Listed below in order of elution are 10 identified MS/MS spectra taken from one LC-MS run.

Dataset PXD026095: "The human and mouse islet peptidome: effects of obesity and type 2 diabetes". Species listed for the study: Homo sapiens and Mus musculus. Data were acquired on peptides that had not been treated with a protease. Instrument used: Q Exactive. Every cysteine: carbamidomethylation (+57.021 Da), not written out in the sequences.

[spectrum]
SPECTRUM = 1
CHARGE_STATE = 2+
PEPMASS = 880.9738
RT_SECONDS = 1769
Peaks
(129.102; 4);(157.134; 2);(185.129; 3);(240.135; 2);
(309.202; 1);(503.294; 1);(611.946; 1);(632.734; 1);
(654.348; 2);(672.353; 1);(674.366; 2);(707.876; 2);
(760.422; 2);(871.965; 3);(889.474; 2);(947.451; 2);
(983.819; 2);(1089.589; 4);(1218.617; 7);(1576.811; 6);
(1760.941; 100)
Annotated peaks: y4 = 503.294 | y6 = 760.422 | y7 = 889.474 | y9 = 1089.589 | y10 = 1218.617 | y13 = 1576.811 | b2 = 185.129 | b6 = 672.353 | b12(2+) = 707.876 | b6-H2O = 654.348 | a2 = 157.134 | prec-H2O(2+) = 871.965 | prec = 1760.941
Assignment: AITEKETVEKERQSI
Reliability: almost certain
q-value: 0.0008

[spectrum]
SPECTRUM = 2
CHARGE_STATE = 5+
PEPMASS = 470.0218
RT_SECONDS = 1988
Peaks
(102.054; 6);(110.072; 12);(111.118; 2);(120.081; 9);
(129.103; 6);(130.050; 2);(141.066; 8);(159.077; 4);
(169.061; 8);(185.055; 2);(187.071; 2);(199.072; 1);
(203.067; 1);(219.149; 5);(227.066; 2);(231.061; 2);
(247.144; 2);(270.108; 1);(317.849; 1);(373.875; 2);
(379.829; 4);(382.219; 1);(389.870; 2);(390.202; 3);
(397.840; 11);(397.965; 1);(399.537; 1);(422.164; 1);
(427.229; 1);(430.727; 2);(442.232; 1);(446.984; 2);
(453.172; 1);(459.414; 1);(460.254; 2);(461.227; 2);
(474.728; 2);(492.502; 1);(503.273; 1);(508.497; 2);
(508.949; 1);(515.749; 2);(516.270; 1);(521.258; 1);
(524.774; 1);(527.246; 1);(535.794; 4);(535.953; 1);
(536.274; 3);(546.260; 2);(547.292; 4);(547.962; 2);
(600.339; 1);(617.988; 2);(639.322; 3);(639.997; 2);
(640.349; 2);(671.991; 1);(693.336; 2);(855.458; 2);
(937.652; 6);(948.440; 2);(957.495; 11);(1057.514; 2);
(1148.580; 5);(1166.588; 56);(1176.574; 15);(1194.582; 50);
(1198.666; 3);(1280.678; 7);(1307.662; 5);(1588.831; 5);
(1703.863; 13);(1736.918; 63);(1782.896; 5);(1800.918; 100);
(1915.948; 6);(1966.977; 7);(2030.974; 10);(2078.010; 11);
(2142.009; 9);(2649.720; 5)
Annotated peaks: y8 = 957.495 | y9(2+) = 535.794 | y10 = 1198.666 | y13 = 1588.831 | y14 = 1703.863 | y15 = 1800.918 | y16 = 1915.948 | y16(3+) = 639.322 | y17 = 2030.974 | b2 = 187.071 | y15-CH4SO = 1736.918 | y15-H2O = 1782.896 | y17-CH4SO = 1966.977 | y18-H2O = 2142.009 | b2-H2O = 169.061 | a1 = 102.054 | a2 = 159.077 | F immonium = 120.081
Assignment: EGEDDPDRSM[Oxidation]KLSFRTRAYG
Reliability: highly likely
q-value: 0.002

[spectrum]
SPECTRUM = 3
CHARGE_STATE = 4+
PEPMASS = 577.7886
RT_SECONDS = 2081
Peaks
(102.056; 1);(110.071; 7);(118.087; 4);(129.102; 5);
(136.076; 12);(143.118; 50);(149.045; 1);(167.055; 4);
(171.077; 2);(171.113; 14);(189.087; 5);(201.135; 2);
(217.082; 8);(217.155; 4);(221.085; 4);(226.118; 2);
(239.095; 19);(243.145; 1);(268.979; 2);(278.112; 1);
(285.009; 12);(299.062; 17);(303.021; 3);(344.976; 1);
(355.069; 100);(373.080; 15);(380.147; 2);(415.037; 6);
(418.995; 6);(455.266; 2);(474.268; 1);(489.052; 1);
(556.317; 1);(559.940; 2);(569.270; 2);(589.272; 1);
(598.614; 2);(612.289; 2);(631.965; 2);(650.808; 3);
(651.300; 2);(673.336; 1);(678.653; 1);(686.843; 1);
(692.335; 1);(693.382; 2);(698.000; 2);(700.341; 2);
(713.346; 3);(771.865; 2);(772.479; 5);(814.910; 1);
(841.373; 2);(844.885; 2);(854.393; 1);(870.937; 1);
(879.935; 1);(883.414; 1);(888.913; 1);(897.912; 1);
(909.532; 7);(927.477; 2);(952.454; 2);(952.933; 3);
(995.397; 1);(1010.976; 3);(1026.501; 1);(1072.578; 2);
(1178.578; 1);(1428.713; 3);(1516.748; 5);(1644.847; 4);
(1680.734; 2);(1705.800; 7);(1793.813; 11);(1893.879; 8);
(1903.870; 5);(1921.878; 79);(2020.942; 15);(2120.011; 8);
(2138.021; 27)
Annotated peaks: y1 = 118.087 | y2 = 217.155 | y8 = 909.532 | y8(2+) = 455.266 | y9 = 1072.578 | y12(2+) = 686.843 | y14 = 1516.748 | y15 = 1644.847 | y19 = 2138.021 | y19(3+) = 713.346 | b2 = 171.113 | b19(3+) = 698.000 | y16-H2O(2+) = 870.937 | y19-H2O = 2120.011 | a2 = 143.118 | internal-SEY = 380.147 | E immonium = 102.056 | H immonium = 110.071 | Y immonium = 136.076
Assignment: AVSEYNKGSNDAYHSRAIQVV
Reliability: almost certain
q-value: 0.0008

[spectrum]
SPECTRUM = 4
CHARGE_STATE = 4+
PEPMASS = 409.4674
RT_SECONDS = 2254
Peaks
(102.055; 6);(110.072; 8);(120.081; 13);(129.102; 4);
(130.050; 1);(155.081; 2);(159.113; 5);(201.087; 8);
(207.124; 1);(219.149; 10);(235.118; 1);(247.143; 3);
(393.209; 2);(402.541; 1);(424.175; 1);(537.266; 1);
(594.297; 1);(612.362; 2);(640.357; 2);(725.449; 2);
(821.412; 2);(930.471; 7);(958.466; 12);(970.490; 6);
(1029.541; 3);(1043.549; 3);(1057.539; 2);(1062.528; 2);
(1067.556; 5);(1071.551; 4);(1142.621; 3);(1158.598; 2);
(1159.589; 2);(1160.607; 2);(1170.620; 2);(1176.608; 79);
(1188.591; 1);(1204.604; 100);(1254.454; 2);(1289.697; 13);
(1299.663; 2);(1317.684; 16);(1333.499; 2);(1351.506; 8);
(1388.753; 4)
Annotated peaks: b2 = 247.143 | b5 = 640.357 | b8 = 970.490 | b10 = 1204.604 | b11 = 1317.684 | y2-H2O = 201.087 | b10-NH3(2+) = 594.297 | b11-H2O = 1299.663 | a2 = 219.149 | a5 = 612.362 | a10 = 1176.608 | a11 = 1289.697 | internal-GP = 155.081 | internal-PH-CO = 207.124 | internal-PH = 235.118 | E immonium = 102.055 | H immonium = 110.072 | F immonium = 120.081
Assignment: FVKQHLCGPHLVEA
Reliability: highly likely
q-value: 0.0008

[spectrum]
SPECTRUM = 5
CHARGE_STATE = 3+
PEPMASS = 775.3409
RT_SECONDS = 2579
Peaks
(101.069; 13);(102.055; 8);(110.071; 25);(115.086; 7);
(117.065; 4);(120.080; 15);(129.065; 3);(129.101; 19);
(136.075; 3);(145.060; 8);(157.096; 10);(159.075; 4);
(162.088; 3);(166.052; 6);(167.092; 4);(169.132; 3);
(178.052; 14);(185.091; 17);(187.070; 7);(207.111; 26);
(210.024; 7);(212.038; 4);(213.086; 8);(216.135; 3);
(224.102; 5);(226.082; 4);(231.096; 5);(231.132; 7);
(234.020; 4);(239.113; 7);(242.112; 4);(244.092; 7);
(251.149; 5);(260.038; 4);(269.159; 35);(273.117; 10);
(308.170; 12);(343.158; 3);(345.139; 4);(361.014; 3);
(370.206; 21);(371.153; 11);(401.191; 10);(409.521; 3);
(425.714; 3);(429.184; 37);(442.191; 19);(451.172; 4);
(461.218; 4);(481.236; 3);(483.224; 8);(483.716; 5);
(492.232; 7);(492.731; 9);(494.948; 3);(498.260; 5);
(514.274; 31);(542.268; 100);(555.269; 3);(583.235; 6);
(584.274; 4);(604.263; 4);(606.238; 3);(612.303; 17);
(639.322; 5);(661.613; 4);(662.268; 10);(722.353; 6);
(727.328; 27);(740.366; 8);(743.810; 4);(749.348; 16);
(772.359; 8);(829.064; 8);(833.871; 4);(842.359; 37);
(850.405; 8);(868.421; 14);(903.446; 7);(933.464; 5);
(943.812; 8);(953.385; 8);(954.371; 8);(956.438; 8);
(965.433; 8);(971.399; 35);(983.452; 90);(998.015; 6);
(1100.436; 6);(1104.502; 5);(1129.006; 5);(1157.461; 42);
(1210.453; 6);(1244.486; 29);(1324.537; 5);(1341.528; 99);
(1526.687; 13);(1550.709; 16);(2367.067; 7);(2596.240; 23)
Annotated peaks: y2 = 269.159 | y3 = 370.206 | y4 = 498.260 | y5 = 612.303 | y6 = 727.328 | y7 = 842.359 | y8 = 971.399 | y9 = 1100.436 | y10 = 1157.461 | y11 = 1244.486 | y12 = 1341.528 | b4 = 429.184 | b5 = 542.268 | b6 = 639.322 | b7 = 740.366 | b8 = 868.421 | b9 = 983.452 | b9(2+) = 492.232 | b11(2+) = 584.274 | y2-H2O = 251.149 | y4-NH3 = 481.236 | y8-H2O = 953.385 | y8-NH3 = 954.371 | y12-NH3 = 1324.537 | y12-H2O(2+) = 662.268 | b7-H2O = 722.353 | b8-H2O = 850.405 | b8-H2O(2+) = 425.714 | b9-H2O = 965.433 | b9-H2O(2+) = 483.224 | b9-NH3(2+) = 483.716 | b12-NH3(2+) = 604.263 | a2 = 207.111 | a4 = 401.191 | a5 = 514.274 | internal-SG-CO = 117.065 | internal-SG = 145.060 | internal-PS-CO = 157.096 | internal-GE-CO = 159.075 | internal-PS = 185.091 | internal-GE = 187.070 | internal-DP = 213.086 | internal-PSG-H2O = 224.102 | internal-TH = 239.113 | internal-PSG = 242.112 | internal-QD = 244.092 | internal-GHL = 308.170 | internal-TQD = 345.139 | internal-PSGE = 371.153 | internal-PTQD = 442.191 | Q immonium = 101.069 | E immonium = 102.055 | H immonium = 110.071 | F immonium = 120.080
Assignment: SFGHLPTQDPSGEEDDNQTHL
Reliability: almost certain
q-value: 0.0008

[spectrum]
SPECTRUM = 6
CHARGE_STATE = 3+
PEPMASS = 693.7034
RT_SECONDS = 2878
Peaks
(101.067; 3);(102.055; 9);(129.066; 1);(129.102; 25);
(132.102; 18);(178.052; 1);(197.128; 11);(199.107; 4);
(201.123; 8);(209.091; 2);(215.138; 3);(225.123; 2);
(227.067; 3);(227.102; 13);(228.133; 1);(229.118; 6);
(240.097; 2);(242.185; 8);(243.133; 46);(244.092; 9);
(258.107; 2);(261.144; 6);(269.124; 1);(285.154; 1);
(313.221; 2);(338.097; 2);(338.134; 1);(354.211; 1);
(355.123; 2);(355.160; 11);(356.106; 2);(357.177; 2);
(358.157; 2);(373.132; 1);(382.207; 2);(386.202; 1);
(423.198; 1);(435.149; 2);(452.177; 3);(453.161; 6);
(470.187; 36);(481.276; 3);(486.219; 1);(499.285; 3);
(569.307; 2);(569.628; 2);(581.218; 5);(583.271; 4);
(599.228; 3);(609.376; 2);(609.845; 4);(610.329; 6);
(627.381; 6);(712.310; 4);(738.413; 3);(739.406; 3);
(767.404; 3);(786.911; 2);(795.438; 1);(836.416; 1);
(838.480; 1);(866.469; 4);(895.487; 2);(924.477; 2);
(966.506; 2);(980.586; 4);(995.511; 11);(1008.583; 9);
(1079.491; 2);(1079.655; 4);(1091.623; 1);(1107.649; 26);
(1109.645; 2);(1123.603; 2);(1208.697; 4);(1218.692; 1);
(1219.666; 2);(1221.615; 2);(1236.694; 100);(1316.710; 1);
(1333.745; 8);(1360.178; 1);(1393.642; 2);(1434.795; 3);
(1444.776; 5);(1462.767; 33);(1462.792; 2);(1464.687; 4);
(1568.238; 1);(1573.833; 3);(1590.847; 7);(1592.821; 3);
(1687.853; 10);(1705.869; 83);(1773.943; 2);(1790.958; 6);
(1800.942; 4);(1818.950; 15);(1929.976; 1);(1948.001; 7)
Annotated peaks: y1 = 132.102 | y2 = 261.144 | b2 = 242.185 | b3 = 313.221 | b5 = 499.285 | b6 = 627.381 | b8 = 838.480 | b9 = 895.487 | b10 = 1008.583 | b11 = 1107.649 | b12 = 1236.694 | b13 = 1333.745 | b14 = 1462.792 | b15 = 1590.847 | b16 = 1705.869 | b17 = 1818.950 | b18 = 1948.001 | y2-H2O = 243.133 | b5-H2O = 481.276 | b6-H2O = 609.376 | b7-NH3(2+) = 354.211 | b12-H2O = 1218.692 | b12-NH3 = 1219.666 | b12-H2O(2+) = 609.845 | b12-NH3(2+) = 610.329 | b13-NH3 = 1316.710 | b14-H2O = 1444.776 | b15-NH3 = 1573.833 | b16-H2O = 1687.853 | b17-H2O = 1800.942 | b18-H2O = 1929.976 | a10 = 980.586 | a11 = 1079.655 | a12 = 1208.697 | a14 = 1434.795 | a17 = 1790.958 | internal-AG = 129.066 | internal-EP-CO = 199.107 | internal-VE-CO = 201.123 | internal-EP-H2O = 209.091 | internal-EP = 227.102 | internal-VE = 229.118 | internal-EQ-H2O = 240.097 | internal-QD = 244.092 | internal-EQ = 258.107 | internal-PNG = 269.124 | internal-NGL = 285.154 | internal-EQD-H2O = 355.123 | internal-PEQ = 355.160 | internal-QDL = 357.177 | internal-EQD = 373.132 | internal-PNGL = 382.207 | internal-KAGE = 386.202 | internal-PEQD = 470.187 | internal-EQDL = 486.219 | internal-PEQDL = 583.271 | internal-PEQDLE = 712.310 | E immonium = 102.055
Assignment: LKAGEKPNGLVEPEQDLEL
Reliability: almost certain
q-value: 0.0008

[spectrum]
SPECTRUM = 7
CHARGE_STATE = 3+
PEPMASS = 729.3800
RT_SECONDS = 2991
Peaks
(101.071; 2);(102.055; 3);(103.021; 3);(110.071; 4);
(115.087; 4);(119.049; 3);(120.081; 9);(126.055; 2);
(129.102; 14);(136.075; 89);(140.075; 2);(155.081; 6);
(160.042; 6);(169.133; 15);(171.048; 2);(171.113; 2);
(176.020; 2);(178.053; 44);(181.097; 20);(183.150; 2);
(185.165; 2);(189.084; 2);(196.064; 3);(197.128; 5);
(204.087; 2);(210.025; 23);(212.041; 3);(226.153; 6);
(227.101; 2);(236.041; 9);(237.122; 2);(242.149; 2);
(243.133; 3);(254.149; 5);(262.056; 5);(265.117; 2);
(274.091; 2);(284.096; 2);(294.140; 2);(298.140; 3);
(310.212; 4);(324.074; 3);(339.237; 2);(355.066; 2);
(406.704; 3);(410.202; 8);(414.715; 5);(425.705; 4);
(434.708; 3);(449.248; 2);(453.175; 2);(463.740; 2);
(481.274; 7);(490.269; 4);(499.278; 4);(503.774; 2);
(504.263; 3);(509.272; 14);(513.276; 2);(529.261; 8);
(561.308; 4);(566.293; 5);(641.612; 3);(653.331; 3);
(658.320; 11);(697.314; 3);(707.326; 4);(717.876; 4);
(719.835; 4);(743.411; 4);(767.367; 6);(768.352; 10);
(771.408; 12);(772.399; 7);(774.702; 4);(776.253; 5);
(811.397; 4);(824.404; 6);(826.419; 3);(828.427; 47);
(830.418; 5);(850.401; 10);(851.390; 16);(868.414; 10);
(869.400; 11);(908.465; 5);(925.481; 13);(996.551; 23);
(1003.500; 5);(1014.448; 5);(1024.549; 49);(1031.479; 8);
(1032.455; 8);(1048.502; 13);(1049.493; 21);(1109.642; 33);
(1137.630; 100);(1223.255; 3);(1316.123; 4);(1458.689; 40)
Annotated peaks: y10 = 1049.493 | b6 = 658.320 | b7 = 771.408 | b8 = 828.427 | b8(2+) = 414.715 | b9 = 925.481 | b10 = 1024.549 | b11 = 1137.630 | y2-H2O = 265.117 | y10-H2O = 1031.479 | y10-NH3 = 1032.455 | b8-NH3 = 811.397 | b10-H2O(2+) = 503.774 | b10-NH3(2+) = 504.263 | a7 = 743.411 | a10 = 996.551 | a11 = 1109.642 | internal-GP = 155.081 | internal-PV-CO = 169.133 | internal-LG = 171.113 | internal-PV = 197.128 | internal-GPV = 254.149 | internal-PVL = 310.212 | internal-PPTN = 410.202 | internal-PPTNV = 509.272 | internal-PPTNVG = 566.293 | Y immonium = 136.075
Assignment: VRSSNNLGPVLPPTNVGSNTY
Reliability: highly likely
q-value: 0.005

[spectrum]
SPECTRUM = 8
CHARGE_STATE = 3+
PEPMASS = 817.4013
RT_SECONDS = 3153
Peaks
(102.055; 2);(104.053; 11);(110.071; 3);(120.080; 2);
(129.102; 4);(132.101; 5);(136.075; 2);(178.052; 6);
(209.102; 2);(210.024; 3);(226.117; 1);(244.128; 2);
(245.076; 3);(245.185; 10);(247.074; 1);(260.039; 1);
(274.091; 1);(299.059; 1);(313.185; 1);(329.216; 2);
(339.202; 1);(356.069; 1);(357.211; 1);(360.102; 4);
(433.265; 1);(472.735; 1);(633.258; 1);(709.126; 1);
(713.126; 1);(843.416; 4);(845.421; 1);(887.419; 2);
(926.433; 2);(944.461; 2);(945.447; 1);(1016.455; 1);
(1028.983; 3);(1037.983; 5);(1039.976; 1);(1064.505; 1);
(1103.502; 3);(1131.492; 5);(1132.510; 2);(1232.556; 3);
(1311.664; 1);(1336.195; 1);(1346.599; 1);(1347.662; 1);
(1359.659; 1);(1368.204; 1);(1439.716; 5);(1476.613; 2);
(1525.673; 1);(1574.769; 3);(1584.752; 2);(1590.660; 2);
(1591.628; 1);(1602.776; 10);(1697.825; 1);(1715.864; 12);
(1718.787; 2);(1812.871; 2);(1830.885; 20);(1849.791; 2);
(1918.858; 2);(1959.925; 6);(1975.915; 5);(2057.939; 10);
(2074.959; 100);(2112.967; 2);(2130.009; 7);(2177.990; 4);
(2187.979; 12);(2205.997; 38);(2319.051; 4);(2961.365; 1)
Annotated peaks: y1 = 132.101 | y2 = 245.185 | b3 = 244.128 | b4 = 357.211 | b8 = 843.416 | b9 = 944.461 | b9(2+) = 472.735 | b12 = 1311.664 | b13 = 1439.716 | b14 = 1602.776 | b15 = 1715.864 | b16 = 1830.885 | b17 = 1959.925 | b18 = 2074.959 | b18(2+) = 1037.983 | b19 = 2205.997 | b19(2+) = 1103.502 | b3-H2O = 226.117 | b4-H2O = 339.202 | b16-H2O = 1812.871 | b18-NH3 = 2057.939 | b18-H2O(2+) = 1028.983 | b19-H2O = 2187.979 | a2 = 129.102 | a4 = 329.216 | a19 = 2177.990 | internal-ED = 245.076 | internal-DM = 247.074 | internal-DED = 360.102 | E immonium = 102.055 | M immonium = 104.053 | Y immonium = 136.075
Assignment: VGSLKNEDTPNRQYLDEDMLL
Reliability: almost certain
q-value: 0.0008

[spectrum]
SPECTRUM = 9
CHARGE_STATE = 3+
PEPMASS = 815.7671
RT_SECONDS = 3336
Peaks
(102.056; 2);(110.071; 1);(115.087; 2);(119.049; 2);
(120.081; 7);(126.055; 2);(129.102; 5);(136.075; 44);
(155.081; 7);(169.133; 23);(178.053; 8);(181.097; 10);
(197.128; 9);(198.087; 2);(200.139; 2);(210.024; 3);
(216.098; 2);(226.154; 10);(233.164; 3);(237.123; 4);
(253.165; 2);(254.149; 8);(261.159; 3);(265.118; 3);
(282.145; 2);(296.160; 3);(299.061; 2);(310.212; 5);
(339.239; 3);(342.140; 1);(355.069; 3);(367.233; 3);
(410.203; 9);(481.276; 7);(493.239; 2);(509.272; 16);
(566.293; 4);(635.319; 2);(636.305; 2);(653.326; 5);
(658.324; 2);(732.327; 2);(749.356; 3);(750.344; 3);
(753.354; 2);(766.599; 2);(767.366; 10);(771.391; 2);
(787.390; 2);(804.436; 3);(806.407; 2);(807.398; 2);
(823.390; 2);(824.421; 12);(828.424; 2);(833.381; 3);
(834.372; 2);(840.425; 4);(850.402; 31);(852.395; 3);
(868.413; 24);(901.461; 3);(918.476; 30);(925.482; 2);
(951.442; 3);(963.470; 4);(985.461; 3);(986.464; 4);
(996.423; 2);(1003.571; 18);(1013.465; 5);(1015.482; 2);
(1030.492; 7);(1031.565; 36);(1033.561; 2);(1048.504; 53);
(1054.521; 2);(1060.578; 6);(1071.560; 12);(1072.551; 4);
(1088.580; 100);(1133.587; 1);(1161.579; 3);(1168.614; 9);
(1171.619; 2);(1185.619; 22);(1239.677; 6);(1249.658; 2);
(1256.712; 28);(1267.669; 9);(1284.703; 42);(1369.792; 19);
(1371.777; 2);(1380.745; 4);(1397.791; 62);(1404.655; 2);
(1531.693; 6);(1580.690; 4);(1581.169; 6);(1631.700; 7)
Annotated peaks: y1 = 181.097 | y2 = 282.145 | y7 = 753.354 | y9 = 951.442 | y10 = 1048.504 | y11 = 1161.579 | b2 = 261.159 | b7 = 804.436 | b8 = 918.476 | b9 = 1031.565 | b10 = 1088.580 | b11 = 1185.619 | b12 = 1284.703 | b13 = 1397.791 | y10-H2O = 1030.492 | b8-NH3 = 901.461 | b10-NH3 = 1071.560 | b11-NH3 = 1168.614 | b12-NH3 = 1267.669 | b13-NH3 = 1380.745 | a2 = 233.164 | a9 = 1003.571 | a12 = 1256.712 | a13 = 1369.792 | internal-GP = 155.081 | internal-PV-CO = 169.133 | internal-PV = 197.128 | internal-TN-H2O = 198.087 | internal-TN = 216.098 | internal-GPV = 254.149 | internal-PPT = 296.160 | internal-PVL = 310.212 | internal-LGPV = 367.233 | internal-PPTN = 410.203 | internal-PPTNV = 509.272 | internal-PPTNVG = 566.293 | F immonium = 120.081 | Y immonium = 136.075
Assignment: FLVRSSNNLGPVLPPTNVGSNTY-[Amidated]
Reliability: almost certain
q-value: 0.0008

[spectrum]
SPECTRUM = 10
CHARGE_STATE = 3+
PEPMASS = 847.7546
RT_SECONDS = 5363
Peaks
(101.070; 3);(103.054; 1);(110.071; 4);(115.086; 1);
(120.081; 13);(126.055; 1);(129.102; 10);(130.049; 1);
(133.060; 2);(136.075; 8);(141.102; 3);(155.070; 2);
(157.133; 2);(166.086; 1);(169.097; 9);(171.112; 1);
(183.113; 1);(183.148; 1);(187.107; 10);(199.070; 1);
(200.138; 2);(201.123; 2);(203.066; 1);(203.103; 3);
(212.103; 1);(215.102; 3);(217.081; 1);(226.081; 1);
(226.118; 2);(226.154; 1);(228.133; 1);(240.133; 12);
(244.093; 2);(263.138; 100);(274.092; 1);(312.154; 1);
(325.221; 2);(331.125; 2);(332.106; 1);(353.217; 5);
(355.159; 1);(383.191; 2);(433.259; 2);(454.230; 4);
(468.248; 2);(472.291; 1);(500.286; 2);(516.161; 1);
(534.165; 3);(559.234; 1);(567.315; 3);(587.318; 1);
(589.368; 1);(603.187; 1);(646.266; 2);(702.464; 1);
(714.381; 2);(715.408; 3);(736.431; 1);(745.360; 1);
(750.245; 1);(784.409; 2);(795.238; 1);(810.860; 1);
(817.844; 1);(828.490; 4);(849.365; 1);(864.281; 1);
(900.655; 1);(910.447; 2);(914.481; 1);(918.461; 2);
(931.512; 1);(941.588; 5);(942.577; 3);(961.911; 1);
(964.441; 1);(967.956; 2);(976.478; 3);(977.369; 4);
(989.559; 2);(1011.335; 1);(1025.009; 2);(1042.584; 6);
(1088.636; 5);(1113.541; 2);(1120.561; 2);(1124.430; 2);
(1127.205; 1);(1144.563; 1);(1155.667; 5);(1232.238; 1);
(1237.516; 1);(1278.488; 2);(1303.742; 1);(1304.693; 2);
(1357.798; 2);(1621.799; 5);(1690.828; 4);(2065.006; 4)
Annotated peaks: y1 = 166.086 | y2 = 263.138 | b2 = 215.102 | b3 = 312.154 | b4 = 383.191 | b5 = 454.230 | b6 = 567.315 | b7 = 714.381 | b10 = 1042.584 | b11 = 1155.667 | b17(2+) = 918.461 | a2 = 187.107 | internal-PA-CO = 141.102 | internal-PA = 169.097 | internal-TD-H2O = 199.070 | internal-NL-CO = 200.138 | internal-DS = 203.066 | internal-TD = 217.081 | internal-EN-H2O = 226.081 | internal-NL = 228.133 | internal-PAA = 240.133 | internal-EN = 244.093 | internal-SEN = 331.125 | internal-TDD = 332.106 | internal-PAAL = 353.217 | internal-PAALF = 500.286 | internal-PAALFS = 587.318 | F immonium = 120.081
Assignment: DVPAALFSKLLFTDDSDSENLPF
Reliability: almost certain
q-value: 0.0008